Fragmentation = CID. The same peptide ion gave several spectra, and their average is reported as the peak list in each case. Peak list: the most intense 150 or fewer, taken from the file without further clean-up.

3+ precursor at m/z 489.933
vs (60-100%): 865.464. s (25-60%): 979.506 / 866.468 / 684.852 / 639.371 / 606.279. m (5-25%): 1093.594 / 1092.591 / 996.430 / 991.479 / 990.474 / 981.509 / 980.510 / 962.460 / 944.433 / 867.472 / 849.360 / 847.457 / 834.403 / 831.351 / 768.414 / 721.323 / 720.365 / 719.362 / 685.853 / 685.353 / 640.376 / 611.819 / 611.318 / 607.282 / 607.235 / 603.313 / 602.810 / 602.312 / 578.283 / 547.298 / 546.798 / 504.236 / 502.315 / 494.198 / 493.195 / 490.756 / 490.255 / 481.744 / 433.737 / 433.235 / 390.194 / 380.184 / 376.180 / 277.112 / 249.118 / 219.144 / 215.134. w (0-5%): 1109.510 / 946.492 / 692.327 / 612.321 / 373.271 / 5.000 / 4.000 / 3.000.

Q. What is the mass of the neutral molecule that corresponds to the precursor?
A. Subtract 1.00728 from the m/z and multiply the result by 3: 1466.777 Da.

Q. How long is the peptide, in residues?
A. 12 residues.

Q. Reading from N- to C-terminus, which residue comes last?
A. K (lysine).

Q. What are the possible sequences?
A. VFEINPEHEIIK
Posterior probability: 99%

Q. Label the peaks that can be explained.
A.
373.271: y3
502.315: y4
639.371: y5
768.414: y6
865.464: y7
433.235: y7^2
979.506: y8
1092.591: y9
546.798: y9^2
611.318: y10^2
684.852: y11^2
376.180: b3
847.457: y7-H2O
481.744: y8-NH3^2
602.312: y10-H2O^2
219.144: a2
249.118: int(FE-CO)
277.112: int(FE)
380.184: int(HEI)
390.194: int(FEI)
493.195: int(PEHE)
504.236: int(FEIN)
606.279: int(PEHEI)
719.362: int(PEHEII)
433.737: y7^2 iso1
494.198: int(PEHE) iso1
547.298: y9^2 iso1
602.810: y10-H2O^2 iso1
603.313: y10-H2O^2 iso2
607.282: int(PEHEI) iso1
611.819: y10^2 iso1
612.321: y10^2 iso2
640.376: y5 iso1
685.353: y11^2 iso1
685.853: y11^2 iso2
720.365: int(PEHEII) iso1
866.468: y7 iso1
867.472: y7 iso2
980.510: y8 iso1
981.509: y8 iso2
1093.594: y9 iso1

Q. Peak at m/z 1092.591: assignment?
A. Identity of m/z 1092.591: y9 - the last 9 residues (INPEHEIIK), charge 1+.

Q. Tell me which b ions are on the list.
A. b3.